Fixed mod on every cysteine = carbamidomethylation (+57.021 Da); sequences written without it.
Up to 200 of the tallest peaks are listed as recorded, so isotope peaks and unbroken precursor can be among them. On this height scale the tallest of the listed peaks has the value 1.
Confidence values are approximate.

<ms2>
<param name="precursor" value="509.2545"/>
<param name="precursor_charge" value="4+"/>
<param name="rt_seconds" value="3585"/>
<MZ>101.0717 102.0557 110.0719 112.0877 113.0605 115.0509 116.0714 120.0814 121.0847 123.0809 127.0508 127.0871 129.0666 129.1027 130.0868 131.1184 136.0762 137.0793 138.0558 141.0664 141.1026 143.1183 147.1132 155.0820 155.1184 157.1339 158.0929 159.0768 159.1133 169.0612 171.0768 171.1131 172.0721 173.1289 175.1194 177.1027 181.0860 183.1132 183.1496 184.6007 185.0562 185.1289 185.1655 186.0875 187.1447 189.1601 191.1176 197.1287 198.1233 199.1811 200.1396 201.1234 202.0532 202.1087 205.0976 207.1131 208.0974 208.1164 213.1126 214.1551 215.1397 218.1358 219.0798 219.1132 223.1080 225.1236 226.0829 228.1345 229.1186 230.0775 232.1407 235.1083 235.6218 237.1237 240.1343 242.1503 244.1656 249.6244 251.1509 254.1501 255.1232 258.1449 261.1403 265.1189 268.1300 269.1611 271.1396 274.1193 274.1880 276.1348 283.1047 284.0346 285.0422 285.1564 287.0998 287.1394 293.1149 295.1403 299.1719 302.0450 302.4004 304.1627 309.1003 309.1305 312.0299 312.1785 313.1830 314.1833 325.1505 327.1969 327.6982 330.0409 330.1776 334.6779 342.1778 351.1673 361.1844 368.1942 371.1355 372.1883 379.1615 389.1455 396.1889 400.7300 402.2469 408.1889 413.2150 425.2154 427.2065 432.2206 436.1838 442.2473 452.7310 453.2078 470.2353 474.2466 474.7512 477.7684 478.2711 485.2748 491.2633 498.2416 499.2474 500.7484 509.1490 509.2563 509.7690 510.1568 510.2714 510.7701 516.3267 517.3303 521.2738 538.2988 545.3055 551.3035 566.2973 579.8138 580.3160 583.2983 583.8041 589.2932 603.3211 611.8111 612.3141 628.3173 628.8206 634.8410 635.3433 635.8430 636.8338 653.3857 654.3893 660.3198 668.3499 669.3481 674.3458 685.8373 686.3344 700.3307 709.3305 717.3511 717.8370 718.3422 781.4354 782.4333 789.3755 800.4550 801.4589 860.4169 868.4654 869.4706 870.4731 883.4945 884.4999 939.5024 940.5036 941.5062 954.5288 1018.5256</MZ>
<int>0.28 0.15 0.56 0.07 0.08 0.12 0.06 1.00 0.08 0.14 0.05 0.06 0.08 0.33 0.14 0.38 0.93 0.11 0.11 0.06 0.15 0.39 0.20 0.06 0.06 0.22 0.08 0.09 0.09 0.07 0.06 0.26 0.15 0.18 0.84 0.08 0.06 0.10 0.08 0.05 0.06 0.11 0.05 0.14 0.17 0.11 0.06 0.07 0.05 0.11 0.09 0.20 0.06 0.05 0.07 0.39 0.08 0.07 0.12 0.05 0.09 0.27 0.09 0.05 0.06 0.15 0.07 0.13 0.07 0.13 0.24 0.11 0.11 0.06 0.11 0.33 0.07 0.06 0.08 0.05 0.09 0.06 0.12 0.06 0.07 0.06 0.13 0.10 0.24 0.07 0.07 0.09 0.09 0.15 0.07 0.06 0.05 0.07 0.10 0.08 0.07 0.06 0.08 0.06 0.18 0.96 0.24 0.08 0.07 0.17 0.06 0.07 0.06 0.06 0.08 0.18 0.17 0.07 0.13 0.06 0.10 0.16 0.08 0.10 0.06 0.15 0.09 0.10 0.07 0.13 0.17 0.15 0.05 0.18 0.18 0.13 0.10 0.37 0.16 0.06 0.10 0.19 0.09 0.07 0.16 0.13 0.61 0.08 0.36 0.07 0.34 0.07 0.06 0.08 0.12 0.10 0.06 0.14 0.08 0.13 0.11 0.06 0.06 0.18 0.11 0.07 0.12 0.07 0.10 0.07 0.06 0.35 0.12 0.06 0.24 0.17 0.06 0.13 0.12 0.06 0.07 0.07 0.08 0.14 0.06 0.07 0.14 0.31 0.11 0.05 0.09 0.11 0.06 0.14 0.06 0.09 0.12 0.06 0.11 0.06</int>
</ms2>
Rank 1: LGQNGLDNGFAM[Oxidation]FHK[GG]VR - firm, 99%
Calculated mass: 2032.9901 Da | Precursor error: -0.6 ppm | Share of listed intensity explained: 31% | Protein's organism: Homo sapiens
Peaks accounted for: 101.0717 Q immonium, 110.0719 H immonium, 112.0877 R-NH3 immonium, 120.0814 F immonium, 121.0847 F immonium iso1, 143.1183 a2, 158.0929 y1-NH3, 171.1131 b2, 175.1194 y1, 274.1880 y2, 276.1348 internal-GFA, 285.1564 internal-NGL, 287.0998 internal-DNG, 299.1719 b3, 327.1969 y4²⁺, 327.6982 y4²⁺ iso1, 396.1889 b4-NH3, 400.7300 y5²⁺, 413.2150 b4, 442.2473 y6-CH4SO²⁺, 453.2078 b5-NH3, 470.2353 b5, 474.2466 y6²⁺, 474.7512 y6²⁺ iso1, 509.2563 precursor⁴⁺, 516.3267 y3, 517.3303 y3 iso1, 551.3035 y8-CH4SO²⁺, 566.2973 b6-NH3, 579.8138 y9-CH4SO²⁺, 580.3160 y9-CH4SO²⁺ iso1, 583.2983 y8²⁺, 583.8041 y8²⁺ iso1, 611.8111 y9²⁺, 612.3141 y9²⁺ iso1, 653.3857 y4, 654.3893 y4 iso1, 660.3198 y10-NH3²⁺, 717.8370 y11-NH3²⁺, 718.3422 y11-NH3²⁺ iso1, 800.4550 y5, 801.4589 y5 iso1, 883.4945 y6-CH4SO, 884.4999 y6-CH4SO iso1, 954.5288 y7-CH4SO, 1018.5256 y7

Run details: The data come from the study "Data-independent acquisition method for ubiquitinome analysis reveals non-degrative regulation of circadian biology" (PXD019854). Sample from Homo sapiens. Experimental condition: strain: U2OS; material: cells; treatment: MG132 (proteasome inhibitor); dose: 10 µM; time: 4 h; medium: DMEM with 10% fetal bovine serum; extract: diGly (K-ε-GG) antibody enrichment; fraction: pool P1. The digesting enzyme was trypsin. Setup: Q Exactive, HCD.